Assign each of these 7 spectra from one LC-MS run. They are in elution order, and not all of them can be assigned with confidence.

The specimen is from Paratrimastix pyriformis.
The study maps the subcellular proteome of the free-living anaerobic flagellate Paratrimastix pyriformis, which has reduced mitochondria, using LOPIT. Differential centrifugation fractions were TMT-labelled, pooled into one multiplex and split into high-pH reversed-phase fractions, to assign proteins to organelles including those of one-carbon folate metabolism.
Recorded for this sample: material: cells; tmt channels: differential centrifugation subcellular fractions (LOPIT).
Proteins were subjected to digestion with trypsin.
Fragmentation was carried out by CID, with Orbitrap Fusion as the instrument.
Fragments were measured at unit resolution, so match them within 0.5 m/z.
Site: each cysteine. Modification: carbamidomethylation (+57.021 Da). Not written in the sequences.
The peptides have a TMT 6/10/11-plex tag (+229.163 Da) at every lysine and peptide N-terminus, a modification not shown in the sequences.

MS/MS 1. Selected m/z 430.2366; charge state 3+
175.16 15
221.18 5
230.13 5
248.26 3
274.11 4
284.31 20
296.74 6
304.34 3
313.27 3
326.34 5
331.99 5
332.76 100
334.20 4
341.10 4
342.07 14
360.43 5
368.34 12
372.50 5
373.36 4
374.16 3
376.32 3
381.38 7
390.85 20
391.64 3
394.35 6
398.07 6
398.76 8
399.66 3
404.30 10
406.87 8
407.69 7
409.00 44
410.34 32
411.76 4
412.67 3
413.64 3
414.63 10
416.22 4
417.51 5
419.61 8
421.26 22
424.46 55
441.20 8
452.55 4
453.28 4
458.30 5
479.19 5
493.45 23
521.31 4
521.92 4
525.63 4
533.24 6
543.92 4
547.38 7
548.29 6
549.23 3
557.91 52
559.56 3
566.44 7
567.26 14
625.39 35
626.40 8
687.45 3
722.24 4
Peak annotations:
y1+ +R	175.16
y3+ +HE	441.20
y5+ +AL	625.39
b3++ +RYD	332.76
b4++ +A	368.34
b6++ +LH	493.45
b7++ +E	557.91
precursor-H2O+++	424.46
y5+ iso1	626.40
Potential peptides:
1) RYDALHER 0.85
Modified residues: only the fixed ones

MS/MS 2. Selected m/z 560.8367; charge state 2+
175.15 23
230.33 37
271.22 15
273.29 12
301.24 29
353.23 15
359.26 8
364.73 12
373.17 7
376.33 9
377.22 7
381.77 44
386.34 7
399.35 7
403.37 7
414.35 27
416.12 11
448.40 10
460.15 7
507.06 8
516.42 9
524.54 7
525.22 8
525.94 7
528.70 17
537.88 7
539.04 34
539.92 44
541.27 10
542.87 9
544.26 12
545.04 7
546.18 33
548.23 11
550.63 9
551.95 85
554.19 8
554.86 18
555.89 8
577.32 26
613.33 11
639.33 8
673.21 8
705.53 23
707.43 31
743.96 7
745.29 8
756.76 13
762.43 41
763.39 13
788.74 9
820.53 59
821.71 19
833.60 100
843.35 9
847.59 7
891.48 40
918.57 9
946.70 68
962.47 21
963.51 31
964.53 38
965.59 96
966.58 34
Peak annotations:
y1+ +R	175.15
y3+ +AI	359.26
y5+ +QG	544.26
y6+ +Y	707.43
y7+ +L	820.53
b1+ +A	301.24
b2+ +L	414.35
b3+ +Y	577.32
b4+ +Q	705.53
b5+ +G	762.43
b6+ +A	833.60
b7+ +I	946.70
y2-NH3+	271.22
y4-NH3+	399.35
a1+	273.29
a2+	386.34
a7+	918.57
precursor-H2O++	551.95
b5+ iso1	763.39
y7+ iso1	821.71
Potential peptides:
1) ALYQGAIR 0.98
Modified residues: only the fixed ones

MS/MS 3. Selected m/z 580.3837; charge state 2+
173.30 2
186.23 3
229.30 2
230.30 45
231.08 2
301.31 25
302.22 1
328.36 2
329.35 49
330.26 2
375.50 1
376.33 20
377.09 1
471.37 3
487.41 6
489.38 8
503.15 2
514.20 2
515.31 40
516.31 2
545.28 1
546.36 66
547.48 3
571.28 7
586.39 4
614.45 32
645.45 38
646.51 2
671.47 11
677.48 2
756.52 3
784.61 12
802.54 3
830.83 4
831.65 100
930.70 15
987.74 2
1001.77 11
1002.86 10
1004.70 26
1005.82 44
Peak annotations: none
Potential peptides: none found

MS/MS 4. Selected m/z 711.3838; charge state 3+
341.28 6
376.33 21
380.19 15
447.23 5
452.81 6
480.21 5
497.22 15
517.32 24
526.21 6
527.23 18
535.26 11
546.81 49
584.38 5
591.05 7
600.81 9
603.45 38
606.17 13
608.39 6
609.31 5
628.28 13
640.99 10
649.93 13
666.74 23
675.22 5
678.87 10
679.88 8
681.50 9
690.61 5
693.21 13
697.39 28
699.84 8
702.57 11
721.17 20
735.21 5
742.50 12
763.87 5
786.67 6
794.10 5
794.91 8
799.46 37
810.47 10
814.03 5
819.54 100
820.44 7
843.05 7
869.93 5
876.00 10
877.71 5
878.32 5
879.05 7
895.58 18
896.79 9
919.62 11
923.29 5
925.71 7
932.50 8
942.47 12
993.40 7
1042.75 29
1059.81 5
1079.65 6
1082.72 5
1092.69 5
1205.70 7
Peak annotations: none
Potential peptides: unknown

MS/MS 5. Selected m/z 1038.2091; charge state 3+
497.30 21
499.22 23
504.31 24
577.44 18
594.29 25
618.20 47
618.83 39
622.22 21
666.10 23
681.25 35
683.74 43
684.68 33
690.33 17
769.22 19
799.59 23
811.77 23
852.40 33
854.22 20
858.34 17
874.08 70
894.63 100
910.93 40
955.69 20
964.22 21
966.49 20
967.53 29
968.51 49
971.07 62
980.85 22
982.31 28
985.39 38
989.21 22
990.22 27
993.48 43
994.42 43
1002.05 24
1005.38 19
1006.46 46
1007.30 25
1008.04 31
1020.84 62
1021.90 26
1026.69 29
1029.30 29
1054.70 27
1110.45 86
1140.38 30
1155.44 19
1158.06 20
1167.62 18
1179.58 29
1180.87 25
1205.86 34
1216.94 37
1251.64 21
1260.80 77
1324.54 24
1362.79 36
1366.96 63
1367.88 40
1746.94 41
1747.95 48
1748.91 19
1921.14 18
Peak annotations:
y5+	594.29
y6+ +S	681.25
y8+ +NV	894.63
y9+ +V	993.48
y9++	497.30
y10+ +W	1179.58
y13++ +EDL	769.22
y15+ +PL	1746.94
y15++	874.08
b10+	1366.96
b14++	910.93
b15++ +L	967.53
b17++ +WV	1110.45
b19++ +NV	1216.94
b10+ iso1	1367.88
y15+ iso1	1747.95
Potential peptides:
1) EHPIFGNQTIPLEDLWVNVSGFQSR 0.90
Modified residues: only the fixed ones

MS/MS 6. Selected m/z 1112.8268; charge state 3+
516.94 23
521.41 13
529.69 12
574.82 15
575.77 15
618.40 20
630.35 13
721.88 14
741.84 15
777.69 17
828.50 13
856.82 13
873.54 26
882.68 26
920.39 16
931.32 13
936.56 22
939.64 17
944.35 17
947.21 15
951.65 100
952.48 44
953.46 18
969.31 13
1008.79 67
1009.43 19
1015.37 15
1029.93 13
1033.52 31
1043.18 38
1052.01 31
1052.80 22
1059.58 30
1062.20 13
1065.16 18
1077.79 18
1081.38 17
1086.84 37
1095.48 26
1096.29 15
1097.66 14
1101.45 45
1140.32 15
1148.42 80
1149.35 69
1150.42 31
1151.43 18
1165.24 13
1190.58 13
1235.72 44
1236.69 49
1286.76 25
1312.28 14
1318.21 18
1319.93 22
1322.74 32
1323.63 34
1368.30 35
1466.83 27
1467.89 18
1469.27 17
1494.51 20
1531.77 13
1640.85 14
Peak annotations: none
Potential peptides: no peptide assigned

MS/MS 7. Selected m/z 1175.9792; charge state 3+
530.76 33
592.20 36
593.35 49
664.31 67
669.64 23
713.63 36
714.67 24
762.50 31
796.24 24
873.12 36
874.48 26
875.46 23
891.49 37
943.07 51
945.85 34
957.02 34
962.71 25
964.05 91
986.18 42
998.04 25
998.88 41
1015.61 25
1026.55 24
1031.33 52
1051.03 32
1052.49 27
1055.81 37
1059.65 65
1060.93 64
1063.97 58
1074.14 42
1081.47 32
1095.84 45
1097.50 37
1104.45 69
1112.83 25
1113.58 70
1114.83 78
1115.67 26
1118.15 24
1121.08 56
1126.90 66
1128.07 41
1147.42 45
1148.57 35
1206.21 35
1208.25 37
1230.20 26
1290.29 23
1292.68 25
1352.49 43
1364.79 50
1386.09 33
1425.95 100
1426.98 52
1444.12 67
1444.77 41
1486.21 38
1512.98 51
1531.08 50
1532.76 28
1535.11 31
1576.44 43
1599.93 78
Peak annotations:
y6+	891.49
y8+ +GD	1063.97
y12+	1444.12
y13+ +S	1531.08
y16++ +PLW	964.05
y18++ +SS	1051.03
b9+	1113.58
b13+	1425.95
b14+ +S	1512.98
b15+ +S	1599.93
b18++ +PLW	998.88
b13+ iso1	1426.98
Potential peptides:
1) SGLLAGQEQAAAVSSPLWSPAVLGDLSDSLK 0.65